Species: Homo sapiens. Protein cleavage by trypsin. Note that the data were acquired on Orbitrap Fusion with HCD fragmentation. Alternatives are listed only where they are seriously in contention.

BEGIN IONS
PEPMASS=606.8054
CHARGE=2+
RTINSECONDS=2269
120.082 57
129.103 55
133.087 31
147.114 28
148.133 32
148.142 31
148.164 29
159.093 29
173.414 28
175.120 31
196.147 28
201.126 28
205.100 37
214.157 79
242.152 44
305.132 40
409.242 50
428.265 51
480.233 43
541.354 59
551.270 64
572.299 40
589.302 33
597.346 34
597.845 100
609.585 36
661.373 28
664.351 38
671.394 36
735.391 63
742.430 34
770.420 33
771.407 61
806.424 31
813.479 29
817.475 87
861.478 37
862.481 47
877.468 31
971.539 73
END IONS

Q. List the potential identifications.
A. FGMAAALAGTM(ox)R
Estimated probability: 99%

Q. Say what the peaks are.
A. 175.12 [y1]; 480.23 [y4]; 551.27 [y5]; 664.35 [y6]; 735.39 [y7]; 806.42 [y8]; 877.47 [y9]; 205.10 [b2]; 305.13 [y2-NH3]; 671.39 [y7-CH4SO]; 742.43 [y8-CH4SO]; 242.15 [internal LAG]; 120.08 [immonium F]